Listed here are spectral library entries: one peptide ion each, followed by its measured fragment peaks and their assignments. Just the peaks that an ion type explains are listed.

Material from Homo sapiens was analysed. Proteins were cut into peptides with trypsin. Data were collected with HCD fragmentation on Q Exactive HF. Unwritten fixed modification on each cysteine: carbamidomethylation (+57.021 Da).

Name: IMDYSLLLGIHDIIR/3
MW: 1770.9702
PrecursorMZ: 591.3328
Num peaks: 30
136.076 40 immonium Y
173.128 12 internal SL-CO
175.119 17 y1
199.180 9 internal LL-CO
201.123 18 internal SL
217.137 73 a2
227.175 8 internal LL
245.131 11 b2
247.074 10 internal MD
251.102 26 internal YS
279.097 14 internal DY
288.203 7 y2
314.207 12 internal SLL
327.189 8 y5^2
348.119 28 internal DYS-H2O
360.158 11 b3
366.129 21 internal DYS
401.287 18 y3
412.242 10 y7^2
468.785 10 y8^2
479.212 10 internal DYSL
516.314 10 y4
525.326 9 y9^2
625.384 9 y11^2
653.371 35 y5
766.458 12 y6
823.477 100 y7
936.561 71 y8
1049.643 33 y9
1162.724 9 y10
Confidence in the match: 99%